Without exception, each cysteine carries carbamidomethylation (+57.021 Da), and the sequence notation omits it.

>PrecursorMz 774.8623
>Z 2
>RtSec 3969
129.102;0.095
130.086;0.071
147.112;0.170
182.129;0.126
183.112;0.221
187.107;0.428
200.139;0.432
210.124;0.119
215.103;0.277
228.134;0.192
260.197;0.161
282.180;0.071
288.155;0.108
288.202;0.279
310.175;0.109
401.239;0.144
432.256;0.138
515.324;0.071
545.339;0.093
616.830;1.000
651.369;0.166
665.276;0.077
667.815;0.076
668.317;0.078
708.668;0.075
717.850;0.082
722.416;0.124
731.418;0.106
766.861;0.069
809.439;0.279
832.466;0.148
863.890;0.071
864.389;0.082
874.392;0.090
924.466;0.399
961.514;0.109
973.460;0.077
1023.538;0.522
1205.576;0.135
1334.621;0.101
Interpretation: DVEDEETWIREK
Estimated probability: 0.99
PTMs: none
Share of listed intensity explained: 28%
Cleavages seen: 8 of 11
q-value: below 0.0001
Source protein: Spectrin alpha chain, non-erythrocytic 1 (Sptan1, P16546)
Location: 792-803
Organism: Mus musculus
Stretches of unproven order: D1-V2, D4-E5, R10-E11
Annotation:
- 147.112: y1
- 432.256: y3
- 545.339: y4
- 731.418: y5
- 832.466: y6
- 961.514: y7
- 1205.576: y9
- 1334.621: y10
- 667.815: y10 2+
- 215.103: b2
- 129.102: y1-H2O
- 130.086: y1-NH3
- 187.107: a2
- 668.317: y10 2+ isotope

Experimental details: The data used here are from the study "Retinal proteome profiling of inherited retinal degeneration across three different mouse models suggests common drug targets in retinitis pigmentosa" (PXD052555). Species of origin: Mus musculus. The sample: material: retina; genotype: Pde6b rd10 homozygous; health: retinitis pigmentosa model; time: postnatal day 38; setting: dark rearing to postnatal day 28, then cyclic light rearing for 9 days; sex: male. Digestion protease: trypsin. Mass spectrometer: Q Exactive. Fragmentation method: HCD.